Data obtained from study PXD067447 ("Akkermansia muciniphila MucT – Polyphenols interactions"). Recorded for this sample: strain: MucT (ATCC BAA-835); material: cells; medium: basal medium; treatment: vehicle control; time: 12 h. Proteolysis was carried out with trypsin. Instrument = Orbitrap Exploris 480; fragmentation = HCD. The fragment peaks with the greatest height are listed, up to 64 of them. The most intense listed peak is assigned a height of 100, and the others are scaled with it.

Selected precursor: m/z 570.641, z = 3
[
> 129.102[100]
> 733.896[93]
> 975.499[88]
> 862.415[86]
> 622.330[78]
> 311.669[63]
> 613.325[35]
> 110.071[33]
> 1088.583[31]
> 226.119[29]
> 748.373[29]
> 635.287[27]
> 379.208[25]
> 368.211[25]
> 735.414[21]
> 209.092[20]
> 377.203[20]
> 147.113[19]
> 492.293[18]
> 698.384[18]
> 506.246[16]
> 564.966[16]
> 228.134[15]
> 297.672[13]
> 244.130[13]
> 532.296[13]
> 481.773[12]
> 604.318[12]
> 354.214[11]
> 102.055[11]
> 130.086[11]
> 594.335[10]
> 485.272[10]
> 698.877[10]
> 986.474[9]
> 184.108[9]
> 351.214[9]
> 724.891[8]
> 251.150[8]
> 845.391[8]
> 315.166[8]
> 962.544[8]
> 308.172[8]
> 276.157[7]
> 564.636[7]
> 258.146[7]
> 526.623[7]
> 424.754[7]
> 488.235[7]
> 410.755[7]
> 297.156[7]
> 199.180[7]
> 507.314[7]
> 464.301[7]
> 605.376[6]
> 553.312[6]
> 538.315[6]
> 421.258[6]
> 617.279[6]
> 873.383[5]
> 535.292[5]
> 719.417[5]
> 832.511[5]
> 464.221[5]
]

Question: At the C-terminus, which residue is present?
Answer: Lysine, K.

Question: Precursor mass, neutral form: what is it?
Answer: Evaluating 3 × (m/z − 1.00728) gives 1708.901 Da.

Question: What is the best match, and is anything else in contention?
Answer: DKAGIHIINLEETEK
Chance of being right: 0.99

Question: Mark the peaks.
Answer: 102.055 (E immonium); 110.071 (H immonium); 129.102 (y1-H2O+); 130.086 (y1-NH3+); 147.113 (y1+); 226.119 (b2-H2O+); 228.134 (int(IN)); 244.130 (b2+); 251.150 (int(IH)); 258.146 (y2-H2O+); 276.157 (y2+); 297.156 (b3-H2O+); 308.172 (int(GIH)); 311.669 (b6++); 315.166 (b3+); 368.211 (b7++); 377.203 (y3+); 379.208 (int(AGIH)); 421.258 (int(GIHI)); 424.754 (b8++); 481.773 (b9++); 485.272 (b5+); 488.235 (y4-H2O+); 506.246 (y4+); 532.296 (y14+++); 538.315 (b10++); 564.636 (precursor-H2O+++); 564.966 (precursor-NH3+++); 594.335 (a6+); 604.318 (b6-H2O+); 613.325 (y10++); 617.279 (y5-H2O+); 622.330 (b6+); 635.287 (y5+); 698.384 (y12++); 724.891 (y13-H2O++); 733.896 (y13++); 735.414 (b7+); 748.373 (y6+); 845.391 (y7-NH3+); 862.415 (y7+); 962.544 (b9+); 975.499 (y8+); 1088.583 (y9+)